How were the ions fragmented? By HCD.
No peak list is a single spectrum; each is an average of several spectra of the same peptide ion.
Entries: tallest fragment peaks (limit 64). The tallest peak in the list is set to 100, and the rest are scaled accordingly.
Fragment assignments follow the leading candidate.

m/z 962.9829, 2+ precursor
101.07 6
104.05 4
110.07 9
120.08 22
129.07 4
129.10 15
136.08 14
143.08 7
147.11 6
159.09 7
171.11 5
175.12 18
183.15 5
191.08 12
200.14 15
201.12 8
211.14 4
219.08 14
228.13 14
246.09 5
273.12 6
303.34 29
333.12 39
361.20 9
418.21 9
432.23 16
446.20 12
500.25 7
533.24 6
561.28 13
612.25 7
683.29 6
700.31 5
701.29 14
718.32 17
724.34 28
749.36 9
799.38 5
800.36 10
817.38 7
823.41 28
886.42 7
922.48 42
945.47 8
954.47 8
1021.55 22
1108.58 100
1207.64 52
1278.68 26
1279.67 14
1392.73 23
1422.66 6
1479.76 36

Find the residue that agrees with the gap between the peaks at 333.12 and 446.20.
They sit 113.08 apart, and that matches leucine or isoleucine (L/I) (residue mass 113.08).

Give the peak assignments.
* 1108.58 = y9
* 1207.64 = y10
* 922.48 = y7
* 333.12 = b3
* 1479.76 = y13
* 724.34 = y5
* 823.41 = y6
* 1278.68 = y11
* 1392.73 = y12
* 1021.55 = y8
* 175.12 = y1
* 718.32 = b7
* 432.23 = y3
* 200.14 = internal NL-CO
* 1279.67 = y11 iso1
* 228.13 = internal NL
* 136.08 = imm Y
* 219.08 = b2
* 701.29 = b7-NH3
* 561.28 = y4
* 191.08 = a2
* 446.20 = b4
* 800.36 = b8-NH3
* 418.21 = a4
* 361.20 = y2
* 201.12 = internal LS
* 954.47 = precursor-NH3++
* 817.38 = b8
* 159.09 = imm W
* 886.42 = b9-H2O
* 273.12 = internal SNA
* 533.24 = b5
* 700.31 = b7-H2O
* 246.09 = internal MN
* 799.38 = b8-H2O
* 171.11 = internal AV
* 104.05 = imm M

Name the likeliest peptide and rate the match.
SMNLSNAVSVVVYEAWR (prob. 0.99)

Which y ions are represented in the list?
y1, y2, y3, y4, y5, y6, y7, y8, y9, y10, y11, y12 and y13.

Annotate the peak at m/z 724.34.
Peak m/z 724.34 -> y5: the last 5 residues (YEAWR), charge 1+.